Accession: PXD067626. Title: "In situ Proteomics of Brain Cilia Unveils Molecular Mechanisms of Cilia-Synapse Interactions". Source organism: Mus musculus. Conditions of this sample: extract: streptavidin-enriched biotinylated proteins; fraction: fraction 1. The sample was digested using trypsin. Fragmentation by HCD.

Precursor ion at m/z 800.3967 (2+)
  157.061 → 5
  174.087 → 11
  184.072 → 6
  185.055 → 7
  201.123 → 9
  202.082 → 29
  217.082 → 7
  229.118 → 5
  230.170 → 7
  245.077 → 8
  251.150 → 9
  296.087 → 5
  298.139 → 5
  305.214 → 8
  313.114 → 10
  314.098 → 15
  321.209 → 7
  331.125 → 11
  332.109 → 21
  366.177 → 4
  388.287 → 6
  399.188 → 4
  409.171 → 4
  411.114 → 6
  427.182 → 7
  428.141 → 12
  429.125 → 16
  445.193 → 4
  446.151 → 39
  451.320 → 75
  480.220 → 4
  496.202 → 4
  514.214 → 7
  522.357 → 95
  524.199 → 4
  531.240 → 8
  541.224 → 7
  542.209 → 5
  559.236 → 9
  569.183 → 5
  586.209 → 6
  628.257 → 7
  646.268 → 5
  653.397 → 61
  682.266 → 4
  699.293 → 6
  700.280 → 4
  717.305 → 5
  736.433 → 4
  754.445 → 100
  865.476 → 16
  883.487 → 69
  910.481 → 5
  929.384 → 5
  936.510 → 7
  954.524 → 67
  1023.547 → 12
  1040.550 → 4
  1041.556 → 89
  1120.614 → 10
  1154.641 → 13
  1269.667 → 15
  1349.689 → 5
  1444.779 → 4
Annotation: 174.087 a2 | 184.072 b2-H2O | 185.055 b2-NH3 | 201.123 int LS | 202.082 b2 | 217.082 int SE | 229.118 int DL | 245.077 int ED | 305.214 cleaved tag | 313.114 b3-H2O | 314.098 b3-NH3 | 331.125 b3 | 332.109 int SED | 428.141 b4-H2O | 429.125 b4-NH3 | 445.193 int SEDL | 446.151 b4 | 451.320 y1 | 522.357 y2 | 531.240 a5 | 541.224 b5-H2O | 542.209 b5-NH3 | 559.236 b5 | 628.257 b6-H2O | 646.268 b6 | 653.397 y3 | 699.293 b7-H2O | 700.280 b7-NH3 | 717.305 b7 | 736.433 y4-H2O | 754.445 y4 | 865.476 y5-H2O | 883.487 y5 | 929.384 b9-H2O | 936.510 y6-H2O | 954.524 y6 | 1023.547 y7-H2O | 1041.556 y7 | 1154.641 y8 | 1269.667 y9
Possible sequences:
  NSEDLSAETMAK[TMTpro] (99%)
Mods: a TMTpro tag on K12
Theoretical neutral mass: 1598.7782 Da
Precursor error: +0.4 ppm
Bond coverage: 10 of 11
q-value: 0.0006
Protein match: Protein phosphatase methylesterase 1 (Ppme1, Q8BVQ5)
Stretches of unproven order: N1-S2